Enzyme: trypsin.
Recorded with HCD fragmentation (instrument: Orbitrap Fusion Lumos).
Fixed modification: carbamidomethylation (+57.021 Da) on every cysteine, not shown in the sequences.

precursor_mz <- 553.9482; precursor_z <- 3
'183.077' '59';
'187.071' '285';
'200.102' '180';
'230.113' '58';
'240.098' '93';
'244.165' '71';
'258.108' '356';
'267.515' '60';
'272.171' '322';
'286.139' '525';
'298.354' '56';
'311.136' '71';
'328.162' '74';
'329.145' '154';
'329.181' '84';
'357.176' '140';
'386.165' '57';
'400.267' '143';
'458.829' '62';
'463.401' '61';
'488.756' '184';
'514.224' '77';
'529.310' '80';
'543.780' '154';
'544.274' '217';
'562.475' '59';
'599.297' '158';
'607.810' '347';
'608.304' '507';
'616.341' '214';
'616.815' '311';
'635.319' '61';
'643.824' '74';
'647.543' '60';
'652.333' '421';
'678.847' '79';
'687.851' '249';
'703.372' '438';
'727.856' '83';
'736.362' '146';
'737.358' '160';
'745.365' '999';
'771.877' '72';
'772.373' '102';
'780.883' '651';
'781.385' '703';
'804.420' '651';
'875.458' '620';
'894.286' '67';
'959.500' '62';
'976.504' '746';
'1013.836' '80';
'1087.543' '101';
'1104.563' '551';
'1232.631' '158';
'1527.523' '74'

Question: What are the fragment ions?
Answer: 187.071 (int. AD); 200.102 (int. AQ); 230.113 (int. QT); 258.108 (int. ADA); 272.171 (y(2)+); 286.139 (b(3)+); 328.162 (int. AQQ); 329.145 (int. ADAA); 329.181 (a(4)+); 357.176 (b(4)+); 386.165 (int. DAAQ); 400.267 (y(3)+); 488.756 (y(9)++); 529.310 (y(4)+); 543.780 (y(10)-H2O++); 544.274 (y(10)-NH3++); 607.810 (y(11)-H2O++); 608.304 (y(11)-NH3++); 616.341 (y(5)+); 616.815 (y(11)++); 643.824 (y(12)-NH3++); 652.333 (y(12)++); 678.847 (y(13)-H2O++); 687.851 (y(13)++); 703.372 (y(6)+); 736.362 (y(14)-H2O++); 745.365 (y(14)++); 771.877 (y(15)-H2O++); 772.373 (y(15)-NH3++); 780.883 (y(15)++); 781.385 (y(15)++ iso1); 804.420 (y(7)+); 875.458 (y(8)+); 976.504 (y(9)+); 1087.543 (y(10)-NH3+); 1104.563 (y(10)+); 1232.631 (y(11)+)

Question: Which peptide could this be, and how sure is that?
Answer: VADAAQQTATSSEKPR
Posterior probability: 99%
Next best: none in contention

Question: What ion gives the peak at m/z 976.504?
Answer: The annotation at m/z 976.504 is y(9)+, which stands for the last 9 residues (TATSSEKPR), charge 1+.

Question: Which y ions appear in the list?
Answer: y2, y3, y4, y5, y6, y7, y8, y9, y10, y11, y12, y13, y14 and y15.

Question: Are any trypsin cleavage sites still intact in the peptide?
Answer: No missed cleavages.